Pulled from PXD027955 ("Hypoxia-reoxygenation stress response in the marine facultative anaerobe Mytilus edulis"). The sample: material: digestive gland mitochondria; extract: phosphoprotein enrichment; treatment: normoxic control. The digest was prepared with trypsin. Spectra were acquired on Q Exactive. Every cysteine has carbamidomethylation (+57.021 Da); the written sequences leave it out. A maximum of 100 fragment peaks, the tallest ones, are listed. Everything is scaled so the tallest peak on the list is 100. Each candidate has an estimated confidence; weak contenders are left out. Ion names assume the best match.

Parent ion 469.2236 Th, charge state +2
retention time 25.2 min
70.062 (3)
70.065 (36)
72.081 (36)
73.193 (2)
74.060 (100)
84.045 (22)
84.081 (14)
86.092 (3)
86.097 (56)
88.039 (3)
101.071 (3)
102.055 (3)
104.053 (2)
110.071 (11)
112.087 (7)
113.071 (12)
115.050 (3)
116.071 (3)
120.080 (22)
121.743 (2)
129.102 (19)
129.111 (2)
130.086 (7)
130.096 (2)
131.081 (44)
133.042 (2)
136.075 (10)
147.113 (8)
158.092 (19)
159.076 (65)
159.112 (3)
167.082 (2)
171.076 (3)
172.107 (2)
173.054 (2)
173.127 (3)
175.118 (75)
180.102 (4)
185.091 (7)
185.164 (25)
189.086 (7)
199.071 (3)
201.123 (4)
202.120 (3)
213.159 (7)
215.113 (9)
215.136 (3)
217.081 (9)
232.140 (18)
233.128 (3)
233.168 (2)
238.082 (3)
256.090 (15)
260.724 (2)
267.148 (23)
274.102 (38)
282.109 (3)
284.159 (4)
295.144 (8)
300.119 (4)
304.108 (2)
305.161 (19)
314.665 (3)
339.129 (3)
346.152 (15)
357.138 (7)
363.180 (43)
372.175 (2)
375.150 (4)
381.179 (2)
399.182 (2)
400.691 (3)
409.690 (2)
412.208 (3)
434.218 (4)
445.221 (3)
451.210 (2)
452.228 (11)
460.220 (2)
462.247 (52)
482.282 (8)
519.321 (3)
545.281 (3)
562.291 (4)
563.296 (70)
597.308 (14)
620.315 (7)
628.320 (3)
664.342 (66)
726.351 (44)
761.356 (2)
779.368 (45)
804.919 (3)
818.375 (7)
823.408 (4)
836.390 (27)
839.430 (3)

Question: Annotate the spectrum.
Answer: 175.118 y1; 232.140 y2; 363.180 y3; 462.247 y4; 563.296 y5; 664.342 y6; 779.368 y7; 836.390 y8; 159.076 b2; 274.102 b3; 375.150 b4; 158.092 y1-NH3; 215.113 y2-NH3; 346.152 y3-NH3; 445.221 y4-NH3; 545.281 y5-H2O; 761.356 y7-H2O; 381.179 y7-H2O++; 818.375 y8-H2O; 409.690 y8-H2O++; 256.090 b3-H2O; 357.138 b4-H2O; 74.060 a1; 131.081 a2; 460.220 precursor-H2O++; 173.054 internal GD; 173.127 internal TV-CO; 189.086 internal DT-CO; 199.071 internal DT-H2O; 201.123 internal TV; 217.081 internal DT; 72.081 immonium V; 88.039 immonium D; 104.053 immonium M; 112.087 immonium R-NH3

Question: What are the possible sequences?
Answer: TGDTTVMGR
Reliability: confident, 99%

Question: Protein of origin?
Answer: Sodium/potassium-transporting ATPase subunit alpha (MEDL_63208, A0A8S3V086), residues 271 to 279 (other genes whose proteins hold it: 1).

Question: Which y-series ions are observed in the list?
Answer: y1, y2, y3, y4, y5, y6, y7 and y8.